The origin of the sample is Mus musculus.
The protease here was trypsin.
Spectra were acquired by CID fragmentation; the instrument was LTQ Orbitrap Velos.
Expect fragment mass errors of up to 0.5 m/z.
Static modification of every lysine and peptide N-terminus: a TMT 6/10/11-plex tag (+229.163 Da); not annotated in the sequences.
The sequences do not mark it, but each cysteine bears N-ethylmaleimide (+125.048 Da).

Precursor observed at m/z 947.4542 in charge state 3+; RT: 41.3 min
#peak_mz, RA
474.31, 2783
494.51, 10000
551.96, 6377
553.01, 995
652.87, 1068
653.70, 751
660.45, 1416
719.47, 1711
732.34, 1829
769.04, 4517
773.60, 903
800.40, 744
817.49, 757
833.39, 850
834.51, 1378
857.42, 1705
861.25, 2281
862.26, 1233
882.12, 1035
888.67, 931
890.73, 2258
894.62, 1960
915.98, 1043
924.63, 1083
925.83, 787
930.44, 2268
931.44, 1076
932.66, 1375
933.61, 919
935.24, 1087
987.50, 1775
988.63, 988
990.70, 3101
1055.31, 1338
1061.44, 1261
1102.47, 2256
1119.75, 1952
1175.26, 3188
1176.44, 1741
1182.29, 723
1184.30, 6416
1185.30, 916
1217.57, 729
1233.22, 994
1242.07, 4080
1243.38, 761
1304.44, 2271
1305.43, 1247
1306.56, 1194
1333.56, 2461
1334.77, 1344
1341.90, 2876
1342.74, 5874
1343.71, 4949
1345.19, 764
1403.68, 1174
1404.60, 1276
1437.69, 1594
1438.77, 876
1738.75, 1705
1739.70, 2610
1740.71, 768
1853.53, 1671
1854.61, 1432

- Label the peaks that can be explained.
  817.49 y4; 987.50 y6; 494.51 y6²⁺; 1102.47 y7; 551.96 y7²⁺; 1217.57 y8; 1437.69 y10; 719.47 y10²⁺; 769.04 y11²⁺; 833.39 y12²⁺; 890.73 y13²⁺; 990.70 y15²⁺; 1055.31 y16²⁺; 1119.75 y17²⁺; 1184.30 y18²⁺; 732.34 b4; 861.25 b5; 1061.44 b7; 1304.44 b9; 652.87 b9²⁺; 1403.68 b10; 1738.75 b13; 1853.53 b14; 1233.22 b19²⁺; 800.40 y4-NH3; 857.42 y5-NH3; 862.26 b5 13C; 988.63 y6 13C; 1305.43 b9 13C; 1404.60 b10 13C; 1438.77 y10 13C; 1854.61 b14 13C

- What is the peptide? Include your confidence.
  1) EDEEESLNEVGYDDIGGCRK, near certain